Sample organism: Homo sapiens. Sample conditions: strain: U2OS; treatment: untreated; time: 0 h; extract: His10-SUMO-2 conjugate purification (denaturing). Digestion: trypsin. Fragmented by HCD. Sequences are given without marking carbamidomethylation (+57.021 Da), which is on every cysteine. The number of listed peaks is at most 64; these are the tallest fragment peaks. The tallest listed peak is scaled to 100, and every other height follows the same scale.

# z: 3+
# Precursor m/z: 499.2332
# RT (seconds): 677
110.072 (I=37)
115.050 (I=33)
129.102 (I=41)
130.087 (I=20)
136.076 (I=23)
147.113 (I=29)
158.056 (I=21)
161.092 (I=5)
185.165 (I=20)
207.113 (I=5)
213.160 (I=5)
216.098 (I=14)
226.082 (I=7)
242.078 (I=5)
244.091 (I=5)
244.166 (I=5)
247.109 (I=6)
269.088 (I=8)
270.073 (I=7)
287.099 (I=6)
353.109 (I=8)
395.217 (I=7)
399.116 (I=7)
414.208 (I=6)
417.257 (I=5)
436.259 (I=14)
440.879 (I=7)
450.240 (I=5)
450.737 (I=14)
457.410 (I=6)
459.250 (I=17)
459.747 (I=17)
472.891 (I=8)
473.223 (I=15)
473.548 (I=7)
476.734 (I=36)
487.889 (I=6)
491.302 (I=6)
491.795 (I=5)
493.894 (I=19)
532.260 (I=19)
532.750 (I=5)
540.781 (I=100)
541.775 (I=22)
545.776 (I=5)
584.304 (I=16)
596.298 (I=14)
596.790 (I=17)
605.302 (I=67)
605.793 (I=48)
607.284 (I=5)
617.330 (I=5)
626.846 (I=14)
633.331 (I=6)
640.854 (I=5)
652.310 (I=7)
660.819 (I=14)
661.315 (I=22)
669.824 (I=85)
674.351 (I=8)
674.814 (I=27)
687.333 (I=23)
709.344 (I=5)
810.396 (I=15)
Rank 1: [Carbamyl]-NEEYQRSERNK
Estimated probability: 0.99
Runners-up: none
Modifications: carbamylation on the N-terminus; Theoretical neutral mass: 1494.6811 Da; Precursor error: -2.2 ppm; Protein: YTH domain-containing protein 1 (YTHDC1, Q96MU7); Protein positions: 97-107; Protein's organism: Homo sapiens; Measured neutral mass: 1494.678 Da; Residues the ladder does not order: S7-E8, R9-N10
Matched peaks: 147.113 y1, 417.257 y3, 633.331 y5, 395.217 y6 2+, 459.250 y7 2+, 540.781 y8 2+, 605.302 y9 2+, 669.824 y10 2+, 158.056 b1, 287.099 b2, 129.102 y1-H2O, 130.087 y1-NH3, 450.240 y7-H2O 2+, 450.737 y7-NH3 2+, 596.298 y9-H2O 2+, 596.790 y9-NH3 2+, 660.819 y10-H2O 2+, 661.315 y10-NH3 2+, 269.088 b2-H2O, 270.073 b2-NH3, 399.116 b3-NH3, 136.076 Y immonium, 459.747 y7 2+ 13C